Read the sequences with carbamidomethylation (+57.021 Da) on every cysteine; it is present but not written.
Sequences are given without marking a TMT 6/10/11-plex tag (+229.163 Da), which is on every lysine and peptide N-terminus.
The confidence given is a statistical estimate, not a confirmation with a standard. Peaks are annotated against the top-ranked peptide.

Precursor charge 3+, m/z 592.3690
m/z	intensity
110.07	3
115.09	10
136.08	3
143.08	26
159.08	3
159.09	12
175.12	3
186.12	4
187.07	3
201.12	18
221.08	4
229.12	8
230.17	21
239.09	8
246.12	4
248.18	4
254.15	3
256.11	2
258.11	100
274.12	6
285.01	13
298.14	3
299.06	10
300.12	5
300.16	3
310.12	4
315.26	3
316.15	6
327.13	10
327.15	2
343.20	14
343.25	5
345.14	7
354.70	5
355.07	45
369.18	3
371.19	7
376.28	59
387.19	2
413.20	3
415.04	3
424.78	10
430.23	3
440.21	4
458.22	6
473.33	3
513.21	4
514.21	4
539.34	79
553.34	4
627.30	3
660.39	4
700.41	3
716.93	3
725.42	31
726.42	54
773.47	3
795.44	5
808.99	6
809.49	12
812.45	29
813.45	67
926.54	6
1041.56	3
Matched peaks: y1 376.28; y3 2+ 424.78; y8 2+ 660.39; y9 2+ 716.93; b1 343.25; b9 2+ 700.41; a1 315.26; cleaved tag 230.17
Candidate sequences:
- LLAGEVDKDK - probable, 90%
Elemental formula: C71[13C]12H142N15[15N]3O23 | Share of listed intensity explained: 14% | Backbone bonds with an ion: 4 of 9 | Precursor neutral mass: 1774.085 Da

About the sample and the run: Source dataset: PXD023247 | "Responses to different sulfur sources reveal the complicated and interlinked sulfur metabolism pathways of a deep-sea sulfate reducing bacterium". The origin of the sample is Oceanidesulfovibrio marinus. Recorded for this sample: run type: fraction series; strain: CS1; material: cells. The peptides come from proteins digested with trypsin. The peptide ions were fragmented by HCD; the mass spectrometer was Q Exactive Plus.